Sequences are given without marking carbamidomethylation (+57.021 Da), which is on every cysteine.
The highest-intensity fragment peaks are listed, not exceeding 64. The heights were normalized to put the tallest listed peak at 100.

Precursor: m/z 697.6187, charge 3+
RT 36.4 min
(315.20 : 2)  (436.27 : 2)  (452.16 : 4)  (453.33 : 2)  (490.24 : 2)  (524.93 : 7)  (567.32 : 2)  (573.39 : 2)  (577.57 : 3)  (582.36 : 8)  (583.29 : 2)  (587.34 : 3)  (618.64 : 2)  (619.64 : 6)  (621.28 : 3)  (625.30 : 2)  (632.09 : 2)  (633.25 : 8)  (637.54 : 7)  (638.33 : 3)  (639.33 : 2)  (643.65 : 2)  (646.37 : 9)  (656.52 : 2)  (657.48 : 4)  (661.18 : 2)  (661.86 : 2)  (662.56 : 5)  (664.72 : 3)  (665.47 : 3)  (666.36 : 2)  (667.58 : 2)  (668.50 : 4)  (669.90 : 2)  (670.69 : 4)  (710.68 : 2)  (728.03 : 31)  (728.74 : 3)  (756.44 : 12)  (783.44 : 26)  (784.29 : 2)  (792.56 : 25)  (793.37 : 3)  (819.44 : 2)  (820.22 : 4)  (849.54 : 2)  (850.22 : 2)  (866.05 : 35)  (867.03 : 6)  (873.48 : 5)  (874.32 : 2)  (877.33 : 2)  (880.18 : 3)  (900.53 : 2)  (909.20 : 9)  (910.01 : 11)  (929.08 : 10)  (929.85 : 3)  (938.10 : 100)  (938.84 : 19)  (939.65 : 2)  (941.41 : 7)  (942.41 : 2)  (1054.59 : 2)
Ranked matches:
- SQ(+0.98)GSFEYQDTQDHDYGGR	low
- SQGSFEYQDTQDHDYGGR at M+1	very low
Measured neutral mass: 2089.834 Da
Interpreted peaks (top candidate):
y4: 452.16
y4 iso1: 453.33
y9 2+: 524.93
y5: 567.32
y10 2+: 582.36
y11 2+: 646.37
y12 2+: 728.03
y13-H2O 2+ or b7-NH3: 783.44
y13 2+: 792.56
y7: 819.44
b14 2+: 820.22
y14 2+: 866.05
y15 2+: 909.20
y16-H2O 2+: 929.08
y16 2+: 938.10

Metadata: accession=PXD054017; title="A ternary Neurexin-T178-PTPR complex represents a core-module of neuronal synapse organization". Species listed for the study: Mus musculus and Rattus norvegicus. The sample: material: brain membrane fraction; treatment: affinity purification with anti-NXPH1; method: Orbitrap Elite, CID top10. The enzyme used for digestion was trypsin. Frag. method: CID. Fragment m/z values are accurate only to about 0.5.